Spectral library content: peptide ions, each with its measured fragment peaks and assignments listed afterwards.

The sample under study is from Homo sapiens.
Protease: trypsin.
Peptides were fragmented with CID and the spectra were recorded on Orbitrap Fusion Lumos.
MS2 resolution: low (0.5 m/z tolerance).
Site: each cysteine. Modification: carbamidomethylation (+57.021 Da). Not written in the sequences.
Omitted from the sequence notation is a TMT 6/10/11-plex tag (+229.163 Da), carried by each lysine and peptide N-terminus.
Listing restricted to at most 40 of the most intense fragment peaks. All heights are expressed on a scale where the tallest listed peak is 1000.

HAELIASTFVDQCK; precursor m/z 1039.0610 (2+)
picco 567.22 int. 697 (b3+);
picco 568.20 int. 230 (b3+ iso1);
picco 647.27 int. 269 (y3-NH3+);
picco 664.20 int. 1000 (y3+);
picco 665.22 int. 353 (y3+ iso1);
picco 680.22 int. 830 (b4+);
picco 681.20 int. 279 (b4+ iso1);
picco 779.26 int. 471 (y4+);
picco 793.33 int. 953 (b5+);
picco 794.36 int. 460 (b5+ iso1);
picco 864.38 int. 733 (b6+);
picco 865.34 int. 378 (b6+ iso1);
picco 878.34 int. 248 (y5+);
picco 933.43 int. 208 (b7-H2O+);
picco 951.33 int. 232 (b7+);
picco 975.39 int. 195;
picco 1016.54 int. 336;
picco 1017.50 int. 293;
picco 1021.41 int. 443;
picco 1025.37 int. 330 (y6+);
picco 1030.15 int. 343 (parent-H2O++);
picco 1126.40 int. 365 (y7+);
picco 1127.38 int. 226 (y7+ iso1);
picco 1213.40 int. 730 (y8+);
picco 1214.41 int. 438 (y8+ iso1);
picco 1284.45 int. 881 (y9+);
picco 1285.37 int. 887 (y9+ iso1);
picco 1298.54 int. 213 (b10+);
picco 1299.53 int. 211 (b10+ iso1);
picco 1397.56 int. 452 (y10+);
picco 1398.54 int. 499;
picco 1413.56 int. 737 (b11+);
picco 1414.58 int. 891;
picco 1510.65 int. 432 (y11+);
picco 1511.69 int. 485 (y11+ iso1);
picco 1640.67 int. 296;
picco 1710.66 int. 229 (y13+);
picco 1711.68 int. 508;
picco 1919.80 int. 226;
picco 1920.79 int. 322
Certainty: very high, 99%

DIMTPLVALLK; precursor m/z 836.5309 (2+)
picco 345.16 int. 237 (b1+);
picco 376.17 int. 287 (y1+);
picco 430.20 int. 102 (a2+);
picco 458.18 int. 230 (b2+);
picco 489.25 int. 192 (y2+);
picco 561.23 int. 57 (a3+);
picco 589.22 int. 419 (b3+);
picco 602.29 int. 192 (y3+);
picco 646.22 int. 135;
picco 662.26 int. 103 (a4+);
picco 672.26 int. 155 (b4-H2O+);
picco 673.37 int. 393 (y4+);
picco 690.22 int. 676 (b4+);
picco 691.27 int. 100 (b4+ iso1);
picco 772.45 int. 92 (y5+);
picco 804.23 int. 82;
picco 814.56 int. 281;
picco 818.28 int. 96;
picco 821.62 int. 106;
picco 827.46 int. 267 (parent-H2O++);
picco 900.35 int. 183 (b6+);
picco 982.52 int. 1000 (y7+);
picco 983.49 int. 225 (y7+ iso1);
picco 999.41 int. 277 (b7+);
picco 1070.42 int. 208 (b8+);
picco 1083.54 int. 316 (y8+);
picco 1084.49 int. 96 (y8+ iso1);
picco 1183.46 int. 185 (b9+);
picco 1184.48 int. 56 (b9+ iso1);
picco 1214.59 int. 316 (y9+);
picco 1215.60 int. 75 (y9+ iso1);
picco 1258.54 int. 64;
picco 1296.59 int. 159 (b10+);
picco 1327.68 int. 131 (y10+);
picco 1442.68 int. 61;
picco 1513.64 int. 67;
picco 1514.67 int. 187;
picco 1515.61 int. 73;
picco 1516.70 int. 85;
picco 1517.70 int. 130
Certainty: very high, 99%

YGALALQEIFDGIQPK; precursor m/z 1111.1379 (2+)
picco 376.18 int. 63 (y1+);
picco 473.22 int. 604 (y2+);
picco 474.07 int. 55 (y2+ iso1);
picco 493.11 int. 47 (a3+);
picco 521.22 int. 113 (b3+);
picco 583.30 int. 80 (y3-H2O+);
picco 584.23 int. 139 (y3-NH3+);
picco 601.29 int. 163 (y3+);
picco 634.27 int. 191 (b4+);
picco 705.31 int. 255 (b5+);
picco 771.36 int. 793 (y5+);
picco 772.29 int. 92 (y5+ iso1);
picco 818.35 int. 222 (b6+);
picco 886.41 int. 126 (y6+);
picco 946.40 int. 198 (b7+);
picco 1032.54 int. 42;
picco 1033.44 int. 269 (y7+);
picco 1034.36 int. 47 (y7+ iso1);
picco 1075.48 int. 303 (b8+);
picco 1102.14 int. 61 (parent-H2O++);
picco 1146.51 int. 157 (y8+);
picco 1188.50 int. 314 (b9+);
picco 1189.36 int. 59 (b9+ iso1);
picco 1275.54 int. 125 (y9+);
picco 1335.62 int. 150 (b10+);
picco 1386.57 int. 89 (y10-NH3+);
picco 1403.62 int. 148 (y10+);
picco 1450.61 int. 1000 (b11+);
picco 1451.60 int. 246 (b11+ iso1);
picco 1507.67 int. 105 (b12+);
picco 1516.70 int. 150 (y11+);
picco 1587.72 int. 169 (y12+);
picco 1592.69 int. 47 (a13+);
picco 1620.68 int. 419 (b13+);
picco 1621.65 int. 85 (b13+ iso1);
picco 1700.86 int. 49 (y13+);
picco 1748.16 int. 68;
picco 1748.78 int. 582 (b14+);
picco 1749.74 int. 159 (b14+ iso1);
picco 1828.72 int. 54
Certainty: very high, 99%

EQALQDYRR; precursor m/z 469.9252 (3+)
picco 175.03 int. 155 (y1+);
picco 230.24 int. 65;
picco 239.09 int. 43;
picco 247.66 int. 1000 (y3++);
picco 303.07 int. 70;
picco 305.21 int. 39 (y4++);
picco 320.10 int. 44;
picco 338.06 int. 67;
picco 351.77 int. 44;
picco 359.08 int. 58 (b1+);
picco 369.12 int. 42 (y5++);
picco 425.75 int. 46 (y6++);
picco 434.17 int. 35;
picco 437.98 int. 65;
picco 448.30 int. 112;
picco 451.99 int. 105;
picco 453.14 int. 44;
picco 455.86 int. 43;
picco 460.58 int. 74;
picco 461.18 int. 72 (y7++);
picco 464.13 int. 196 (parent-H2O+++);
picco 487.18 int. 114 (b2+);
picco 494.17 int. 35 (y3+);
picco 516.47 int. 35;
picco 525.32 int. 94 (y8++);
picco 558.18 int. 341 (b3+);
picco 559.16 int. 57 (b3+ iso1);
picco 592.16 int. 95 (y4-NH3+);
picco 593.06 int. 34 (y4-NH3+ iso1);
picco 603.31 int. 43;
picco 609.19 int. 52 (y4+);
picco 617.41 int. 285 (b8++);
picco 625.52 int. 175;
picco 626.37 int. 329;
picco 627.30 int. 125;
picco 671.22 int. 136 (b4+);
picco 703.15 int. 34;
picco 720.22 int. 105 (y5-NH3+);
picco 914.27 int. 357 (b6+);
picco 915.28 int. 167 (b6+ iso1)
Certainty: very high, 99%